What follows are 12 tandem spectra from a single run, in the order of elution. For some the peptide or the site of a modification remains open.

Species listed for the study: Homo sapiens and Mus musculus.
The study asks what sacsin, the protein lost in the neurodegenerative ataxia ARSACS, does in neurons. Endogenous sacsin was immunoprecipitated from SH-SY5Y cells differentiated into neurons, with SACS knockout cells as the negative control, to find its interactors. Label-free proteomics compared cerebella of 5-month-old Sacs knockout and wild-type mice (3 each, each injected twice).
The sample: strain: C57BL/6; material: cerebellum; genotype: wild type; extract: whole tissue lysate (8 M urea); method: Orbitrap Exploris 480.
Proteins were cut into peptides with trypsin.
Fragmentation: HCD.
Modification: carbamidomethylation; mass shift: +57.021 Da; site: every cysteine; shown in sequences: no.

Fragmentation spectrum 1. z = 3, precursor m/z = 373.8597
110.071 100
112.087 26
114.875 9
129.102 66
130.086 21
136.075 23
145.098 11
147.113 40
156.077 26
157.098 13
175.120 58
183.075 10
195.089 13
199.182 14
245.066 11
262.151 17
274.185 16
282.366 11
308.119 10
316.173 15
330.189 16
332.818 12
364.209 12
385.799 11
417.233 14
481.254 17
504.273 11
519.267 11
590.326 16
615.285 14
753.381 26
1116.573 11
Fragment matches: nothing assigned
Call: no reliable match

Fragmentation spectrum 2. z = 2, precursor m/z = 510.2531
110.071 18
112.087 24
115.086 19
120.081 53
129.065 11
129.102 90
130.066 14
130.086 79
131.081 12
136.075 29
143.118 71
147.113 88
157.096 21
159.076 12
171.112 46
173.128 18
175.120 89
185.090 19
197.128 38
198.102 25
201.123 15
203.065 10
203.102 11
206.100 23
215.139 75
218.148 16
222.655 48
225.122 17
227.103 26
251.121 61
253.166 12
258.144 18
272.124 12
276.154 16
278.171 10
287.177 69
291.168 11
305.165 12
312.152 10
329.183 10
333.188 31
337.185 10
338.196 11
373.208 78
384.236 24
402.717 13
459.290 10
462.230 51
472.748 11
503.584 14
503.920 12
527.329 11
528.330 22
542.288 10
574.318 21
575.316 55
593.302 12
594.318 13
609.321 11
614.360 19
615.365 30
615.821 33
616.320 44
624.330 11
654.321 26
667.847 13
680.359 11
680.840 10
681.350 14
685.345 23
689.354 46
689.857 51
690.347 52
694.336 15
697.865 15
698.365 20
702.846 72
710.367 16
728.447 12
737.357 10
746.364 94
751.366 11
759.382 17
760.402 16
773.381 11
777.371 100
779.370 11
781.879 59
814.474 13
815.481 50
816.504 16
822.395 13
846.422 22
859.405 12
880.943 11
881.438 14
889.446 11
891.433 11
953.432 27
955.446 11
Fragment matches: {"175.120": "y1 +R", "333.188": "y3 +SA", "462.230": "y4 +E", "575.316": "y5 +L", "690.347": "y6 +D", "777.371": "y7 +S", "225.122": "b2-18", "312.152": "b3-18", "215.139": "a2", "112.087": "imm(R-17)"}
Call: ELSDLESAR
Estimated confidence: 0.95
Also possible: none found

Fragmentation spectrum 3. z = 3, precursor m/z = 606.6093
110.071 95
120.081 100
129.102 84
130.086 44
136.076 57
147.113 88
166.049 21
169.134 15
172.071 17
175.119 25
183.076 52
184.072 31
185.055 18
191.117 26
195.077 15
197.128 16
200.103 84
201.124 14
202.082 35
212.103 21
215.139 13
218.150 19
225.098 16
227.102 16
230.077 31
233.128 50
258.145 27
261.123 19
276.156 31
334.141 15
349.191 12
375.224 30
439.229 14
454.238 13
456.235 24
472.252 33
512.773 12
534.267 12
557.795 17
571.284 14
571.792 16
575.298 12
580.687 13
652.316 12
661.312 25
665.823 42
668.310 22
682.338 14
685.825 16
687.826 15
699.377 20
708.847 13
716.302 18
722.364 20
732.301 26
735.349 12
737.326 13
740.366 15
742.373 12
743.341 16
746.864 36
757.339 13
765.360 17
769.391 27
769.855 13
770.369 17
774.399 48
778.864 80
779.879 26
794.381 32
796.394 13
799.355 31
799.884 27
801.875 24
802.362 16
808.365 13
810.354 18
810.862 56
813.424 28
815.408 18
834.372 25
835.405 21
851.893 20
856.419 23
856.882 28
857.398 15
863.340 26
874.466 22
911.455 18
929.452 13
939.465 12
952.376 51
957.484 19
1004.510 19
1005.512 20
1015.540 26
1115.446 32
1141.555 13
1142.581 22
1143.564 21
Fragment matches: nothing assigned
Call: no reliable match

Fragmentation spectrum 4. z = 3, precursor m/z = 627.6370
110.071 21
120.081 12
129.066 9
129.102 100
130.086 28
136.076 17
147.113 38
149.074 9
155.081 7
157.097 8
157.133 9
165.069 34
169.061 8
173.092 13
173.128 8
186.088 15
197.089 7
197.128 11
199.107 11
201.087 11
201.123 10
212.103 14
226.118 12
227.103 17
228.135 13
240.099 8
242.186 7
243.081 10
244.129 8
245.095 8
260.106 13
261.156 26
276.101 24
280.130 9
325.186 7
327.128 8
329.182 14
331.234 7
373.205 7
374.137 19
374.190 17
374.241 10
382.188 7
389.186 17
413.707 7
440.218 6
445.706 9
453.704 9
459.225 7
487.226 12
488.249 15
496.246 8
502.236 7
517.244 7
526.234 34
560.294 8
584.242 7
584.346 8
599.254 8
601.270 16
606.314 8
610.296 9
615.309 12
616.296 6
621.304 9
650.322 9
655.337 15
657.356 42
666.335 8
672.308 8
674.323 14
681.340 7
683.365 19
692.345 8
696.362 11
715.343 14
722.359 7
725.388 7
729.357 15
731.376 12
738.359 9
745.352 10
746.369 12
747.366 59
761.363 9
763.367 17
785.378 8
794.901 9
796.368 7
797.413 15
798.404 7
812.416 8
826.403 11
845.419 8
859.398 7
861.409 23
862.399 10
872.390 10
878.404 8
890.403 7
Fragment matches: nothing assigned
Call: unidentified

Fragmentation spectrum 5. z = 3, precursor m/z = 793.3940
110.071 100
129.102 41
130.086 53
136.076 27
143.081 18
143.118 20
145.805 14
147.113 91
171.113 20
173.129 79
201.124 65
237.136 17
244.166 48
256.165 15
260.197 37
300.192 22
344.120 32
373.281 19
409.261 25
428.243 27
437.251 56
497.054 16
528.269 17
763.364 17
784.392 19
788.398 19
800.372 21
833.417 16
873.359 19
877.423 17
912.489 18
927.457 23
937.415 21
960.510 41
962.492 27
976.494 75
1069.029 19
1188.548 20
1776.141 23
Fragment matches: nothing assigned
Call: no peptide assigned

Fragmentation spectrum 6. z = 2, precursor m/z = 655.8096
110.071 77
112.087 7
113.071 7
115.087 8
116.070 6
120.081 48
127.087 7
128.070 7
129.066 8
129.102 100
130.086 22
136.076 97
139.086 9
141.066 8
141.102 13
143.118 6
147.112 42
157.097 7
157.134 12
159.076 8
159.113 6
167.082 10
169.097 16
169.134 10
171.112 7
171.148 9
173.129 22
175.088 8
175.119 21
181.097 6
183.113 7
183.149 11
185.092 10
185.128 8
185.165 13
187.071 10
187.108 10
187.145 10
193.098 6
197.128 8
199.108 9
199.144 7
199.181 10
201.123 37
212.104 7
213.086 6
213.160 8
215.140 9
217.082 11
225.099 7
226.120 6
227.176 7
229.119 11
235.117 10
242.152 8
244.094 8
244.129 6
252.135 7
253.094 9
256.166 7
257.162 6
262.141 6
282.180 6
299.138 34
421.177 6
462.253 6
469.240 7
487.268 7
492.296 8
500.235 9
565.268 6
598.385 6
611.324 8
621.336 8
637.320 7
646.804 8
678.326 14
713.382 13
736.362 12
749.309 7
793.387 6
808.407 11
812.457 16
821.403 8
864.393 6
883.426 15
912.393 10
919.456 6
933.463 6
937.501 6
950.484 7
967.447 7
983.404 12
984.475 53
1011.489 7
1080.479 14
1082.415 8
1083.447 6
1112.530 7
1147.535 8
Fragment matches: {"175.119": "y1 +R", "492.296": "y4 +AFV", "621.336": "y5 +E", "736.362": "y6 +D", "883.426": "y7 +F", "984.475": "y8 +T", "1147.535": "y9 +Y", "257.162": "y2-17", "967.447": "y8-17", "565.268": "y9-18(2+)", "299.138": "a2", "646.804": "precursor-18(2+)", "112.087": "imm(R-17)", "120.081": "imm(F)", "136.076": "imm(Y)"}
Call: YYTFDEAFVR
Estimated confidence: 0.90
Also possible: none found

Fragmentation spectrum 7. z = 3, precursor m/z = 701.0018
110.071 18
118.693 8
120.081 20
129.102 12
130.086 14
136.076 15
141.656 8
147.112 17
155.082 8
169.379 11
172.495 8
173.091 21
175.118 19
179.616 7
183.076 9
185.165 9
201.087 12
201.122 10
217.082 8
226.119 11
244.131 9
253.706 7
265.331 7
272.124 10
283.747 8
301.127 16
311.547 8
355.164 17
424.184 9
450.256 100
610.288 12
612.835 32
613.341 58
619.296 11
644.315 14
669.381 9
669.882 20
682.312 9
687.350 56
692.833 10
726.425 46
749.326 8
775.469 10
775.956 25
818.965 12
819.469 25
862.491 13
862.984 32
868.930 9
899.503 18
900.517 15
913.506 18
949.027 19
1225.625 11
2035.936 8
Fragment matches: nothing assigned
Call: unknown

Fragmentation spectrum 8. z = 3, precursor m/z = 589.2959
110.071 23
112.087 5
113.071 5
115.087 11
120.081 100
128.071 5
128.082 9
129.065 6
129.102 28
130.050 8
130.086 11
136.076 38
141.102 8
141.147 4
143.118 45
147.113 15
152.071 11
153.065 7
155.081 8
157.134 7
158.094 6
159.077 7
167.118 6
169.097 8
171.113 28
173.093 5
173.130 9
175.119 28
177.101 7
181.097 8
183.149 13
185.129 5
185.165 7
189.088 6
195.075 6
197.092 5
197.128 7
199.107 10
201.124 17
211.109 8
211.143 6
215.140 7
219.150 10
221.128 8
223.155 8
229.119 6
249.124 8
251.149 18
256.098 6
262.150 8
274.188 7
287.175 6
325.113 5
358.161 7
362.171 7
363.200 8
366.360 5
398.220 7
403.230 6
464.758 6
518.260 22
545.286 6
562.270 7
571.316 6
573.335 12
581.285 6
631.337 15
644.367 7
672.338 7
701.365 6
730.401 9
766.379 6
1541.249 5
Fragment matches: nothing assigned
Call: unknown

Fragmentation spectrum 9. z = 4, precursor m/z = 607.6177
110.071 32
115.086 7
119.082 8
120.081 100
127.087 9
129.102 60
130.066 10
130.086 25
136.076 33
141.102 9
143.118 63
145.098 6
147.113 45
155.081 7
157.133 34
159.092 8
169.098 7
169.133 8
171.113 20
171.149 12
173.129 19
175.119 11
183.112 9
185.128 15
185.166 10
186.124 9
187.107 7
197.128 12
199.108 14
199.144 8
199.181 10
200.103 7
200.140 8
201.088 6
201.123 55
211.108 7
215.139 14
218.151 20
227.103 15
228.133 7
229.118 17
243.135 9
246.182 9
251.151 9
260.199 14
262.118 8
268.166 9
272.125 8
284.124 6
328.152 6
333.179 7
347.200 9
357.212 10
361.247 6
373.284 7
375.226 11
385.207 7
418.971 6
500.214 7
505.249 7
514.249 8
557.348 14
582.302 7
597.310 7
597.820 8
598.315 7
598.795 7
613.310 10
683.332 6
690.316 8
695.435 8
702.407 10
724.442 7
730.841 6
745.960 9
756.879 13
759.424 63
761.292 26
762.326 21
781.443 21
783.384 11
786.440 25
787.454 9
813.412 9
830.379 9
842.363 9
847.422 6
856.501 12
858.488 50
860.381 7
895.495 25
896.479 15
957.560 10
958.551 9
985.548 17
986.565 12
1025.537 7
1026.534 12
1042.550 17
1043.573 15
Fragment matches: nothing assigned
Call: none found
Part of the spectrum fits: MSINAEDVVVGDLVEVK (3+, m/z 606.32): y1 147.113, y2 246.182, y3 375.226, y6 702.407, y7 759.424, y8 858.488, b8 860.381, y9 957.560

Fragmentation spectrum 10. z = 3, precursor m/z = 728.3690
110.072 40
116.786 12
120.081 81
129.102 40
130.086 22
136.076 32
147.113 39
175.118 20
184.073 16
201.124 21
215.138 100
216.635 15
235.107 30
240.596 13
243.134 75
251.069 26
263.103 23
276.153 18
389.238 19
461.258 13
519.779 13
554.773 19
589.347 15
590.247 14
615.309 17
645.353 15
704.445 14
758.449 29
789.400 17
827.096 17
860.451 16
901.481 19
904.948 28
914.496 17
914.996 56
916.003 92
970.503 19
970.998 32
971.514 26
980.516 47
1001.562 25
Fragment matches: nothing assigned
Call: unassigned

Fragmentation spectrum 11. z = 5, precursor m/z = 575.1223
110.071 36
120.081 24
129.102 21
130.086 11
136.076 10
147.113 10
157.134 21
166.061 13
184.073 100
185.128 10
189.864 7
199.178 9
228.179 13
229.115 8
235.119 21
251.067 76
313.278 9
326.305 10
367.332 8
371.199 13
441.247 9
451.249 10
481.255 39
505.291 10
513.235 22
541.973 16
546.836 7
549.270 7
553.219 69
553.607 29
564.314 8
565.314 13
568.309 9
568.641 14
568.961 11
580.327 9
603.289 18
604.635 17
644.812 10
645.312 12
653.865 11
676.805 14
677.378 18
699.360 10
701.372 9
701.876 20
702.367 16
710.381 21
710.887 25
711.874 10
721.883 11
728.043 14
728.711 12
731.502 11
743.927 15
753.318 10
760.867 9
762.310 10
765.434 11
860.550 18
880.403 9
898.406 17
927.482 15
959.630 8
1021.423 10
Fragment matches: nothing assigned
Call: no confident match

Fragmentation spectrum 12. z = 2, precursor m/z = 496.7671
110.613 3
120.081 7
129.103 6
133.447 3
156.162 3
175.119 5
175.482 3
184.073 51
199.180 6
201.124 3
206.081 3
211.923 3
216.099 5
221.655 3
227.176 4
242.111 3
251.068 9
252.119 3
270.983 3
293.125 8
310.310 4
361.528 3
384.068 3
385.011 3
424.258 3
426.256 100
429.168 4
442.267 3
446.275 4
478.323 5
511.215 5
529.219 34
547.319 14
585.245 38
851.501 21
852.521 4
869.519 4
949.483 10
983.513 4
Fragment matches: nothing assigned
Call: none found